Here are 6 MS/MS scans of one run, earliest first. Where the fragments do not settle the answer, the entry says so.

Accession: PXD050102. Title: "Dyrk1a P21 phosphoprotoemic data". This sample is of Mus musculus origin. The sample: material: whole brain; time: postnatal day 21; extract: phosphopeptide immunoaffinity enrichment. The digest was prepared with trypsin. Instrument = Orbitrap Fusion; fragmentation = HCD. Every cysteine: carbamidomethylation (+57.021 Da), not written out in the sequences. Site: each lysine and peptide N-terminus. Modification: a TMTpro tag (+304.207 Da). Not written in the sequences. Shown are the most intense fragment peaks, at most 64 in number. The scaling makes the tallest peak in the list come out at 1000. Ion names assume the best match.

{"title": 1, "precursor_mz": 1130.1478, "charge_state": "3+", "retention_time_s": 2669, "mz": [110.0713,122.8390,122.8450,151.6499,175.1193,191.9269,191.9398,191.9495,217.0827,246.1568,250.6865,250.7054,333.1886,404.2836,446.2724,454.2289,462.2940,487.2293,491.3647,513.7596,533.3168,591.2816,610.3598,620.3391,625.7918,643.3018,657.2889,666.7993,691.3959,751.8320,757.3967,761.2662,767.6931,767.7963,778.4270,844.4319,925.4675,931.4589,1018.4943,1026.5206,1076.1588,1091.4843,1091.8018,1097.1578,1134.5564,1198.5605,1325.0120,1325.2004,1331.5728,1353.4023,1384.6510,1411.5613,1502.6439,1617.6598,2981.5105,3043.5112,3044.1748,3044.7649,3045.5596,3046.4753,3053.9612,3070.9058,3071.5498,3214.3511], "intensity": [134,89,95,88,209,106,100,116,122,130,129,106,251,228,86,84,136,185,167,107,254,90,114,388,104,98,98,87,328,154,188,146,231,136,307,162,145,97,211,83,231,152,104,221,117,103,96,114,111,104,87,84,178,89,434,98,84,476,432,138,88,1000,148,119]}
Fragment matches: y1+ +R at 175.12 | y2+ +A at 246.16 | y3+ +S at 333.19 | y4+ +L at 446.27 | y6+ +SS at 620.34 | y7+ +H at 757.40 | y8+ +S at 844.43 | y9+ +S at 931.46 | y10+ +S at 1018.49 | b1+ +V at 404.28 | b4+ +ESA at 691.40 | b5+ +S at 778.43 | b6+ +M[Oxidation] at 925.47 | b7+ +T at 1026.52 | b9+ +GD at 1198.56 | b11+ +SV at 1384.65 | y13-H3PO4+ at 1331.57 | y13-H2O+ at 1411.56 | y15-H3PO4+ at 1502.64 | y15-H3PO4++ at 751.83 | b9-CH4SO+ at 1134.56 | H immonium at 110.07
Matches:
* VESASM[Oxidation]TGDSVSEADGNES[Phospho]DSSSHSSLSAR as its M+2 isotope (0.98)
Order taken from the database: E2-A4, G8-D9, S10-V11, S12-D20

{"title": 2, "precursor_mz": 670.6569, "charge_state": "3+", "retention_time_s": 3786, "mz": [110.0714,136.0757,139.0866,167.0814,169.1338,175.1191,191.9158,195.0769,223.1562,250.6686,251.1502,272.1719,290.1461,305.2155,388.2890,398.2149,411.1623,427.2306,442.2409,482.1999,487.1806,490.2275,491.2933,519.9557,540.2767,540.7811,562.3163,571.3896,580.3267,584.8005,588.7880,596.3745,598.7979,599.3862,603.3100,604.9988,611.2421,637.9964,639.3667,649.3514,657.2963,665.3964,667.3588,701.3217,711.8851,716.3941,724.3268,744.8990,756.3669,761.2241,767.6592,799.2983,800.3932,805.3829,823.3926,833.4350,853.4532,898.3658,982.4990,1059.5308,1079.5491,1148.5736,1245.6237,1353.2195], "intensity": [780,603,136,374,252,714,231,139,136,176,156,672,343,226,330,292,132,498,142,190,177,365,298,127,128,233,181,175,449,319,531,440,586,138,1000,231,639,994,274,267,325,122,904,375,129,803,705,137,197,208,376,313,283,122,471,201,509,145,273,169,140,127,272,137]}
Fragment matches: y1+ +R at 175.12 | y2+ +D at 290.15 | y4+ +AE at 490.23 | y5+ +L at 603.31 | y6+ +L at 716.39 | y7+ +H at 853.45 | y7++ at 427.23 | y8+ +E at 982.50 | y9+ +P at 1079.55 | y9++ at 540.28 | b3+ +STS at 580.33 | b4+ +S at 667.36 | y10-H3PO4+ at 1148.57 | y11-H3PO4+ at 1245.62 | b3-H2O+ at 562.32 | b4-H2O+ at 649.35 | b6-H3PO4+ at 833.44 | b8-H3PO4+ at 1059.53 | b9-H3PO4++ at 598.80 | b11-H3PO4++ at 711.89 | a4+ at 639.37 | prec-H3PO4+++ at 638.00 | internal HL-CO at 223.16 | internal HL at 251.15 | H immonium at 110.07 | intact tag at 305.22
Matches:
* STSSPS[Phospho]PEHLLAEDR (0.99)
Mass error: +3.0 ppm
Order taken from the database: S1-S3, P5-S6, A12-E13

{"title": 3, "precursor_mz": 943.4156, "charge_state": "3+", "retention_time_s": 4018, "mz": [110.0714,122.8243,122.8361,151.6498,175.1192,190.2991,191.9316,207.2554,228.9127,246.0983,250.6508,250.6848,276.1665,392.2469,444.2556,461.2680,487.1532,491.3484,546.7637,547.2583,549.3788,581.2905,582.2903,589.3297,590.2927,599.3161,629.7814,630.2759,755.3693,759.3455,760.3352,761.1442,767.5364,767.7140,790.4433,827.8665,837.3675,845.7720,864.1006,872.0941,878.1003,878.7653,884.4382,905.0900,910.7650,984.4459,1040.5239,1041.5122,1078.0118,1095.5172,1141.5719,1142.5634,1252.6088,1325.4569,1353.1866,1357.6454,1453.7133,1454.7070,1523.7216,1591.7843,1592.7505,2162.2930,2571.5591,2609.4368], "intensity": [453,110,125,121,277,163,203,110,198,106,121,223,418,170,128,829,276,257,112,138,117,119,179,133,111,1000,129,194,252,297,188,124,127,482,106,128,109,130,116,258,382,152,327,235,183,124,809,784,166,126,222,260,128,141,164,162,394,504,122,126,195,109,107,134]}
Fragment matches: y1+ +R at 175.12 | y2+ +T at 276.17 | y5+ +PPE at 599.32 | y6+ +C at 759.35 | y9+ +PAL at 1040.52 | y10+ +T at 1141.57 | y13+ +PSQ at 1453.71 | b1+ +S at 392.25 | b4+ +S[Phospho]PV at 755.37 | y5-NH3+ at 582.29 | y11-NH3+ at 1252.61 | b2-H3PO4+ at 461.27 | H immonium at 110.07 | y13+ iso1 at 1454.71
Matches:
* SS[Phospho]PVNNHSS[Phospho]PSQTPALCPPETR as its M+1 isotope (0.60)
* SS[Phospho]PVNNHS[Phospho]SPSQTPALCPPETR as its M+1 isotope (0.25)

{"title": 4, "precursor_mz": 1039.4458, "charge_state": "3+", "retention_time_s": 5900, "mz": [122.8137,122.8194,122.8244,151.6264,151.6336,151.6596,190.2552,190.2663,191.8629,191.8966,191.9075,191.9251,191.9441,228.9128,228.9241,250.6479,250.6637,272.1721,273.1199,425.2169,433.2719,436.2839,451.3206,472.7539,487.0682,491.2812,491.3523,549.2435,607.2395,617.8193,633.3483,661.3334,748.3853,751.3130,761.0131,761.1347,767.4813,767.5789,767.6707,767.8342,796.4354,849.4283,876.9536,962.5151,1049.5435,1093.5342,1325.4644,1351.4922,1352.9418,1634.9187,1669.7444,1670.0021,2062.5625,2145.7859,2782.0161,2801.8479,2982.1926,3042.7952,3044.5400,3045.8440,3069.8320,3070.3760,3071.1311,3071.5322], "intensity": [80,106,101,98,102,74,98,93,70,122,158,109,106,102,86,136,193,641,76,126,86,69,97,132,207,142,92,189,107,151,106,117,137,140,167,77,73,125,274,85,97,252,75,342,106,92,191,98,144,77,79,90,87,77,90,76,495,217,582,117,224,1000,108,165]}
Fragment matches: y2+ +PR at 272.17 | y6+ at 751.31 | y10++ at 607.24 | b1+ +Q at 433.27 | b3+ +AE at 633.35 | b4+ +D at 748.39 | b5+ +T at 849.43 | b6+ +I at 962.52 | b7+ +S at 1049.54
Matches:
* QAEDTISNASSQLSS[Phospho]PPTS[Phospho]PQSS[Phospho]PR (0.50)
* QAEDTISNASSQLS[Phospho]SPPTS[Phospho]PQSS[Phospho]PR (0.10)
* QAEDTISNASSQLSS[Phospho]PPT[Phospho]SPQSS[Phospho]PR (0.05)

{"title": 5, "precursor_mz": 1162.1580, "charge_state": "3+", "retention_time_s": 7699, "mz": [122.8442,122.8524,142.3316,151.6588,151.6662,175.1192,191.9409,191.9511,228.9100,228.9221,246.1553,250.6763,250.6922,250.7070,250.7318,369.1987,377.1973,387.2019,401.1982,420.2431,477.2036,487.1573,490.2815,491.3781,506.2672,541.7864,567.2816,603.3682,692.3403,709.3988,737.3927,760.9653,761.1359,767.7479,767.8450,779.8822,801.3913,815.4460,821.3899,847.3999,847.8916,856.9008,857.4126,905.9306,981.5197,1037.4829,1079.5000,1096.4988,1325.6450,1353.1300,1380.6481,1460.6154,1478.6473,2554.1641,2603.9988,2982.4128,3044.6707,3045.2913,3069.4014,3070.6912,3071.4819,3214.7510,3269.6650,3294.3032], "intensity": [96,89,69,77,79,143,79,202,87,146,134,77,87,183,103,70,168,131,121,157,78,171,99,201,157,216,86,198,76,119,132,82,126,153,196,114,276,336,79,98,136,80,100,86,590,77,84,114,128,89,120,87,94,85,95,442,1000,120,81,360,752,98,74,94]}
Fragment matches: y1+ +R at 175.12 | y2+ +A at 246.16 | y3+ +M at 377.20 | y4+ +L at 490.28 | y5+ +L at 603.37 | y7+ +PD at 815.45 | y9+ +PS[Phospho] at 1079.50 | b1+ +D at 420.24 | b2+ +M[Oxidation] at 567.28 | b4+ +PH at 801.39 | b4++ at 401.20 | b6++ +PL at 506.27 | b7++ +A at 541.79 | y9-H3PO4+ at 981.52 | y14-H3PO4+ at 1478.65 | b4-CH4SO+ at 737.39 | b15-H3PO4++ at 905.93
Matches:
* DM[Oxidation]PHPLAGS[Phospho]SSEEAVGGDST[Phospho]PS[Phospho]PDLLMAR (0.25)
* DM[Oxidation]PHPLAGSS[Phospho]SEEAVGGDST[Phospho]PS[Phospho]PDLLMAR (0.25)
* DM[Oxidation]PHPLAGSSS[Phospho]EEAVGGDST[Phospho]PS[Phospho]PDLLMAR (0.20)
* DM[Oxidation]PHPLAGS[Phospho]SSEEAVGGDS[Phospho]TPS[Phospho]PDLLMAR (0.05)

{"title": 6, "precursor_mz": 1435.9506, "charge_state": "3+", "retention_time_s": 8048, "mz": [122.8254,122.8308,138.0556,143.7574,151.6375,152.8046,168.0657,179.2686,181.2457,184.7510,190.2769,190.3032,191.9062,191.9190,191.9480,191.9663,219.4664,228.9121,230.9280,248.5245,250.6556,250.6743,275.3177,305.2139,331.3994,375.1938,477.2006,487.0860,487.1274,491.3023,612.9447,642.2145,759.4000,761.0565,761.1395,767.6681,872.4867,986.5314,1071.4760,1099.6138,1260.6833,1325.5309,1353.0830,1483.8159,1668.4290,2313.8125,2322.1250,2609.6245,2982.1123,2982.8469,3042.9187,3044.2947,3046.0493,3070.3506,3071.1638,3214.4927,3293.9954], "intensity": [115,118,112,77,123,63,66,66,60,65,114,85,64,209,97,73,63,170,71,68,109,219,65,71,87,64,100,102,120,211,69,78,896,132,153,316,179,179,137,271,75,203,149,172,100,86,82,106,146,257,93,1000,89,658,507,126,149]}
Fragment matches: y7+ at 759.40 | y8+ +L at 872.49 | y9+ +N at 986.53 | y10+ +L at 1099.61 | y14+ at 1483.82 | b6+ at 1071.48 | intact tag at 305.21
Matches:
* DETEYEYS[Phospho]GSEEEEEENDSGEPSSILNLPGESTLR as its M+1 isotope (0.25)
* DETEYEY[Phospho]SGSEEEEEENDSGEPSSILNLPGESTLR as its M+1 isotope (0.15)
* DETEYEYSGS[Phospho]EEEEEENDSGEPSSILNLPGESTLR as its M+1 isotope (0.10)
* DETEYEYSGSEEEEEENDS[Phospho]GEPSSILNLPGESTLR as its M+1 isotope (0.05)